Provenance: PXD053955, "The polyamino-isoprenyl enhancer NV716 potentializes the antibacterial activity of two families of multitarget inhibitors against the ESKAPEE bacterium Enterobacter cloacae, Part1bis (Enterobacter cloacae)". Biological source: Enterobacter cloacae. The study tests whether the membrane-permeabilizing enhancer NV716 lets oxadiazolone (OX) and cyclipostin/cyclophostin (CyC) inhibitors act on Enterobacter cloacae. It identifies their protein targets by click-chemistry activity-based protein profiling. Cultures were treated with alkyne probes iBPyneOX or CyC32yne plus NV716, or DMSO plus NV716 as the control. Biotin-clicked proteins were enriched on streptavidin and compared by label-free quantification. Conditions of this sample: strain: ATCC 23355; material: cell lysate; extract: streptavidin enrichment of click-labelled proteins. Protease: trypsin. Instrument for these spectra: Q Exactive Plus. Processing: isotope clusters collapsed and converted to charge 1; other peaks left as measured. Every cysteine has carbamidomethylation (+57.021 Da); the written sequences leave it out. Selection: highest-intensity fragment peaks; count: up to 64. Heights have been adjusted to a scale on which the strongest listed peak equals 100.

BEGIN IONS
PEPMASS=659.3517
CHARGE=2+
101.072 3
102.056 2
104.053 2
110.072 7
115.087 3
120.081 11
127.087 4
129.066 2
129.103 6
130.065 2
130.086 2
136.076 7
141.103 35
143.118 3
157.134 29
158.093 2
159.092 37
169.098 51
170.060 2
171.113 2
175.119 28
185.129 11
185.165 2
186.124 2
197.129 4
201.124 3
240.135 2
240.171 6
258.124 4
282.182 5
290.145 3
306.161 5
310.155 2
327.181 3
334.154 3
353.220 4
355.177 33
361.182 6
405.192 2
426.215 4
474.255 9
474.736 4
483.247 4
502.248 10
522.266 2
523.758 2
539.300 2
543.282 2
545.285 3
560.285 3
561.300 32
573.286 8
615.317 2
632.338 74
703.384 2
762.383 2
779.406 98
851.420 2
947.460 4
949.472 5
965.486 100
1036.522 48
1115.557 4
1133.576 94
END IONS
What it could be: {"ALPAWFASLADR": "99%"}
Modifications: none
Elemental formula: C62H92N16O16
Calculated mass: 1316.6877 Da
Bonds covered: 9 of 11
Identified fragments: F immonium = 120.081 | internal PA-CO = 141.103 | a2 = 157.134 | y1-NH3 = 158.093 | W immonium = 159.092 | internal PA = 169.098 | y1 = 175.119 | b2 = 185.129 | internal SL = 201.124 | internal AW = 258.124 | b3 = 282.182 | y2 = 290.145 | internal WF-CO = 306.161 | internal WF = 334.154 | b4 = 353.220 | internal PAW = 355.177 | y3 = 361.182 | internal AWF = 405.192 | y8-NH3²⁺ = 474.736 | y8²⁺ = 483.247 | internal PAWF = 502.248 | b5 = 539.300 | y5 = 561.300 | internal PAWFA = 573.286 | y6-NH3 = 615.317 | y6 = 632.338 | y7-NH3 = 762.383 | y7 = 779.406 | y8 = 965.486 | y9 = 1036.522 | y10-H2O = 1115.557 | y10 = 1133.576